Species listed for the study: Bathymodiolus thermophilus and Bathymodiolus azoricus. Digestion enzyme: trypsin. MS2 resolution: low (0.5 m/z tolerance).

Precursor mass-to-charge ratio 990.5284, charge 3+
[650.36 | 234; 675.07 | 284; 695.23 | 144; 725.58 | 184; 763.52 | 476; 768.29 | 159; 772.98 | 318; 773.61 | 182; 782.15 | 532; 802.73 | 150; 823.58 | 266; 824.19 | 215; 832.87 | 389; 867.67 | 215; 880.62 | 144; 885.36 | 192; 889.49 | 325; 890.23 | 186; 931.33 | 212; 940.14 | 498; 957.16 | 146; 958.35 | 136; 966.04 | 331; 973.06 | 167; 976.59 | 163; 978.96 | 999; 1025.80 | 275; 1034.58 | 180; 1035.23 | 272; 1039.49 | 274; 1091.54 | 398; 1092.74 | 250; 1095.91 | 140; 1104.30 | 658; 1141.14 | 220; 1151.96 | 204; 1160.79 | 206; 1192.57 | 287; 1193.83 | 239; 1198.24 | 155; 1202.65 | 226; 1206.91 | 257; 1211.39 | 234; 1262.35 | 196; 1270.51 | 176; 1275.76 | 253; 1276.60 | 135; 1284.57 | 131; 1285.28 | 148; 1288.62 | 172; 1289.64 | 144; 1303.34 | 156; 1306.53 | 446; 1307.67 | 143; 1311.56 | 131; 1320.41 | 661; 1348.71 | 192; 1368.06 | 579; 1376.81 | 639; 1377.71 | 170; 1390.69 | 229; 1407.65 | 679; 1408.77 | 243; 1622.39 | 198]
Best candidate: LGQMQMNVHPLVTITNTDNVLTFAIAK (confidence 99%)
Modified residues: none
Molecular formula: C131H217N35O39S2
Precursor error: +4.0 ppm
Cleavages seen: 18 of 26
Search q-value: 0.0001
Neutral mass: 2968.563 Da
Order not shown by the fragments: L1-M4, N7-V8, P10-V12, N19-V20, A26-K27
Annotated peaks: {"y13+": 1407.65, "b24++": 1320.41, "b20++": 1104.30, "b25++": 1376.81, "b14++": 782.15, "b17++": 940.14, "y7+": 763.52, "y12+": 1306.53, "y10+": 1091.54, "b15++": 832.87, "y18++": 966.04, "b16++": 889.49, "b14-H2O++": 772.98, "y11+": 1192.57, "b12++": 675.07, "b9+": 1039.49, "b15-H2O++": 823.58, "y22++": 1206.91, "b23-H2O++": 1275.76, "y10+ iso1": 1092.74, "y13+ iso1": 1408.77, "y6+": 650.36, "b22++": 1211.39, "y21++": 1141.14, "b21++": 1160.79, "b8-NH3+ or y24-H2O+++": 885.36, "b12+": 1348.71, "b13++": 725.58, "y19++": 1034.58, "y23++": 1270.51, "y12-H2O+": 1288.62, "y9+": 976.59, "y12-H2O+ iso1": 1289.64, "y12+ iso1": 1307.67, "b23++": 1284.57}